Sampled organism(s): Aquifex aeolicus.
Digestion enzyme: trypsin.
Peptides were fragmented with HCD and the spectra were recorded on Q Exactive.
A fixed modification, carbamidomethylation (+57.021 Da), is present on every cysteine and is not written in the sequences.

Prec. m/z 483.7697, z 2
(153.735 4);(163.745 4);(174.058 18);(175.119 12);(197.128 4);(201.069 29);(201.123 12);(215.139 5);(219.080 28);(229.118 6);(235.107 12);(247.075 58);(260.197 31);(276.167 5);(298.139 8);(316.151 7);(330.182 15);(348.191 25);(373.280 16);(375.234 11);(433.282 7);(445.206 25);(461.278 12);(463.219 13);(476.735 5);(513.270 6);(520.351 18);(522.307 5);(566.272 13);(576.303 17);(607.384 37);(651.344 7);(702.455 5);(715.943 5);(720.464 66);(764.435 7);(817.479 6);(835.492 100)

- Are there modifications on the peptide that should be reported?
  No, nothing to report.

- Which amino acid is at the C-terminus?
  Lysine (K)

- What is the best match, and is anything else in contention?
  MDLSFILK
Certainty: very strong

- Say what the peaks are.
  internal LS = 201.123, a2 = 219.080, internal DL = 229.118, internal SF = 235.107, b2 = 247.075, y2 = 260.197, internal DLS-H2O = 298.139, internal DLS = 316.151, internal LSF-H2O = 330.182, internal LSF = 348.191, y3 = 373.280, internal LSFI = 461.278, internal DLSF = 463.219, y4 = 520.351, y5 = 607.384, y6-H2O = 702.455, y6 = 720.464, y7-H2O = 817.479, y7 = 835.492

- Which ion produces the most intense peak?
  The annotation at m/z 835.492 is y7, which stands for the last 7 residues (DLSFILK), charge 1+.

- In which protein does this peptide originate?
  UDP-N-acetylmuramoyl-L-alanyl-D-glutamate--2,6-diaminopimelate ligase (murE, O67631), residues 14 to 21.

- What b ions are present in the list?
  b2.

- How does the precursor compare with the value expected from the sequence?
  By calculation the m/z is 483.7701, which means an error of -0.8 ppm.